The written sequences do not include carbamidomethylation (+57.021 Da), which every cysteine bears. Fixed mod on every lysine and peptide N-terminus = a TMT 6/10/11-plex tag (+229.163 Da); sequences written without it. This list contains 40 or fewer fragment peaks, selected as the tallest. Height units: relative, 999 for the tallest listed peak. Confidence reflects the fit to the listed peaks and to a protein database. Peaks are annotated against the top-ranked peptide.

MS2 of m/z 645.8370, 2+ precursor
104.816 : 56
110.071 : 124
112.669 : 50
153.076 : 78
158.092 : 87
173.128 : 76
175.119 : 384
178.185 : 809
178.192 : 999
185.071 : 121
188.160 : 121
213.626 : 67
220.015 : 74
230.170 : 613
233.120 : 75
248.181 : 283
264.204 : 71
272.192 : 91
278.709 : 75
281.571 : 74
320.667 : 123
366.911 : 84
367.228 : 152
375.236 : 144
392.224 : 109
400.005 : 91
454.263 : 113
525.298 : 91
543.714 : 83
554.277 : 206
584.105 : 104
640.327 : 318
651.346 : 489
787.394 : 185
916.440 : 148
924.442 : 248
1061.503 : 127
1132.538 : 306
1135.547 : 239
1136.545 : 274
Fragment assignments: tag ion at 230.170, y5+ at 651.346, y1+ at 175.119, b4+ at 640.327, y8+ at 924.442, b5+ at 787.394, b1+ at 367.228, b6+ at 916.440, y3+ at 375.236, imm(H) at 110.071, b4++ at 320.667, b2+ at 454.263, b3+ at 525.298, y1-NH3+ at 158.092
Hits:
#1 HSADFETVR (prob. 99%)
Protein: Actin-related protein 2 (ACTR2, P61160)
Residues: 206-214
Termini: one end was not made by the enzyme
Residues the ladder does not order: T7-V8

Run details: The sample is from Homo sapiens. Digestion of the proteins employed trypsin. Fragmentation was carried out by HCD, with Q Exactive as the instrument.